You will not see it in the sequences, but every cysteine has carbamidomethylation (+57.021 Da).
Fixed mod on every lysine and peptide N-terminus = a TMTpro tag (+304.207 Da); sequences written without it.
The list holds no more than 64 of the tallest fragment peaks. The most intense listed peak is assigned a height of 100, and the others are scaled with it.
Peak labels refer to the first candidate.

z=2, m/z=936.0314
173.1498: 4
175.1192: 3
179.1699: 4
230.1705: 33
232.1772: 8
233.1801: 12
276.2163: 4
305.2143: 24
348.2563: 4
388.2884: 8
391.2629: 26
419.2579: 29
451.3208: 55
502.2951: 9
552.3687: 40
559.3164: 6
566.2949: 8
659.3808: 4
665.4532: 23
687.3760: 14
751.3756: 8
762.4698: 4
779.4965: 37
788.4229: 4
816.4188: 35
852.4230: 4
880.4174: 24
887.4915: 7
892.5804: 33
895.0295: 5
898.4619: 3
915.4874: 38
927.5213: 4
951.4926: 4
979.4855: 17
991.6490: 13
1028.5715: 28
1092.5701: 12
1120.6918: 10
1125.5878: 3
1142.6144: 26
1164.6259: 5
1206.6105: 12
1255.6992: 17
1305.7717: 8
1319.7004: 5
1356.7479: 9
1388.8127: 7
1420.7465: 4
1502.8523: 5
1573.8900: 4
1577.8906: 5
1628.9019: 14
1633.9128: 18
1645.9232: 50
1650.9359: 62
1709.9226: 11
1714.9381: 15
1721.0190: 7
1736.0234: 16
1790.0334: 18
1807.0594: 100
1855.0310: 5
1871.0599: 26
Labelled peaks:
| m/z | ion |
|---|---|
| 451.3208 | y1 +K |
| 552.3687 | y2 +T |
| 665.4532 | y3 +L |
| 779.4965 | y4 +N |
| 892.5804 | y5 +L |
| 991.6490 | y6 +V |
| 1120.6918 | y7 +E |
| 1305.7717 | y9 +GQ |
| 419.2579 | b1 +N |
| 566.2949 | b2 +M(ox) |
| 751.3756 | b4 +GQ |
| 880.4174 | b5 +E |
| 979.4855 | b6 +V |
| 1092.5701 | b7 +L |
| 1206.6105 | b8 +N |
| 1319.7004 | b9 +L |
| 1420.7465 | b10 +T |
| 762.4698 | y4-NH3 |
| 1388.8127 | y10-CH4SO |
| 502.2951 | b2-CH4SO |
| 559.3164 | b3-CH4SO |
| 687.3760 | b4-CH4SO |
| 816.4188 | b5-CH4SO |
| 915.4874 | b6-CH4SO |
| 1028.5715 | b7-CH4SO |
| 1142.6144 | b8-CH4SO |
| 1255.6992 | b9-CH4SO |
| 1356.7479 | b10-CH4SO |
| 391.2629 | a1 |
| 852.4230 | a5 |
| 951.4926 | a6 |
| 927.5213 | p-NH3++ |
| 1871.0599 | p |
| 305.2143 | intact tag |
Best hit: NM(ox)GQEVLNLTK [99%]
Formula: C68[13C]14H141N17[15N]4O25S; Precursor mass error: +0.2 ppm; Share of listed intensity explained: 58%; Bonds covered: 9 of 10; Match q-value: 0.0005; Protein: Filamin-A-interacting protein 1 (FILIP1, Q7Z7B0); Protein positions: 764-774; Measured neutral mass: 1870.048 Da

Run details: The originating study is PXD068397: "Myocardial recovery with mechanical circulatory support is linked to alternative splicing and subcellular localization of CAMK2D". Organism of origin: Homo sapiens. enzyme=trypsin. Mass spectrometer: Q Exactive HF-X. Peaks come from MaxQuant's processed lists, in which most multiply charged fragments are given as 1+.